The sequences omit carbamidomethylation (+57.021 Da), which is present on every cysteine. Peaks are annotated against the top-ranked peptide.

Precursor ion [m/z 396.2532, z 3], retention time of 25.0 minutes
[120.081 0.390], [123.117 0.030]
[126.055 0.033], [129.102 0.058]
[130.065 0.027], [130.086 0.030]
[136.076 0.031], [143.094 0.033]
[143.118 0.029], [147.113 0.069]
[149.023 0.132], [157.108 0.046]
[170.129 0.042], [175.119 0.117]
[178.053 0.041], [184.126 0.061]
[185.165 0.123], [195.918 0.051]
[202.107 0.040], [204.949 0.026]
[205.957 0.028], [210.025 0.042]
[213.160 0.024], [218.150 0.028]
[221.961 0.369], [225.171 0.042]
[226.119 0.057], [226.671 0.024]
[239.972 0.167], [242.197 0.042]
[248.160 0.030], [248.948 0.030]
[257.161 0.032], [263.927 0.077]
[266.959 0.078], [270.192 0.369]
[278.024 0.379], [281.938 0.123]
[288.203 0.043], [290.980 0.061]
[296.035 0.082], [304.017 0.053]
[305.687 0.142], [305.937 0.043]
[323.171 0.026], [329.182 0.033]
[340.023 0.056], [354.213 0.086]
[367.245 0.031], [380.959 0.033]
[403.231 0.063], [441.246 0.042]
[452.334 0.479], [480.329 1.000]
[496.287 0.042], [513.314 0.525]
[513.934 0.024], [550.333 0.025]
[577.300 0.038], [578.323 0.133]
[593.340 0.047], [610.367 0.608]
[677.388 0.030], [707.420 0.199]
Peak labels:
mz,ion
175.119,y1 +R
288.203,y2 +I
513.314,y4 +PQ
257.161,y4 2+
610.367,y5 +P
305.687,y5 2+
707.420,y6 +P
354.213,y6 2+
270.192,b2 +RL
367.245,b3 +P
184.126,b3 2+
480.329,b4 +L
157.108,y1-H2O
496.287,y4-NH3
593.340,y5-NH3
242.197,a2
452.334,a4
226.119,internal-PQ
323.171,internal-PPQ
Sequence: RLPLPPPQIR [confident, 99%]
Modified residues: none | Theoretical neutral mass: 1185.7346 Da | Backbone bonds with an ion: 7 of 9 | Protein match: Oocyte-expressed protein homolog (OOEP, A6NGQ2) | Protein positions: 26-35 | Taxon: Homo sapiens | Order taken from the database: R1-L2, P7-Q8

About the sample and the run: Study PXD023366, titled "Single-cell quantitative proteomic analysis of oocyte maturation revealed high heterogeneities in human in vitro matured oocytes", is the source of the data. The analysed material came from Homo sapiens. Sample conditions: material: oocyte (single cell); time: metaphase II; treatment: in vitro maturation. Peptides were generated by digestion with trypsin. The fragmentation method was HCD, and the measurements were made on Q Exactive HF.